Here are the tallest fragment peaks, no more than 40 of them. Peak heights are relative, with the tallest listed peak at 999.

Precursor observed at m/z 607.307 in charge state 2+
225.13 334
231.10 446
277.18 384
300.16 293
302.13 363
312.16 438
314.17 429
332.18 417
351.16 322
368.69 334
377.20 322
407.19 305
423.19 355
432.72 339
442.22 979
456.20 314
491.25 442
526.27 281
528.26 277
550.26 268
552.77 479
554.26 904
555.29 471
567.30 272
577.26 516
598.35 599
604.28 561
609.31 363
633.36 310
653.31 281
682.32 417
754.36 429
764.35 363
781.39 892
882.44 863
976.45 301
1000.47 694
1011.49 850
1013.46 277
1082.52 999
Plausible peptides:
1) DKYFQVTEAL (99%)
Mods: none
Calculated mass: 1212.6027 Da
Backbone bonds with an ion: 7 of 9
Protein match: Thiol:disulfide interchange protein dsbA (CCNA_00379, A0A0H3C562)
Residues: 104-113
Protein's organism: Caulobacter vibrioides
Specificity: one end was not made by the enzyme
Order not shown by the fragments: D1-Y3
Peak labels:
- 314.17: y3-H2O
- 332.18: y3
- 407.19: b3
- 432.72: b7-H2O++
- 526.27: a4
- 554.26: b4
- 682.32: b5
- 764.35: b6-NH3
- 781.39: b6
- 882.44: b7
- 1011.49: b8
- 1082.52: b9

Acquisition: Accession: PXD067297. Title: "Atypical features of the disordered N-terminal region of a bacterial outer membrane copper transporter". The specimen is from Caulobacter vibrioides NA1000. Sample conditions: strain: NA1000; medium: PYE. The digestion used trypsin. The spectra were recorded on timsTOF Pro.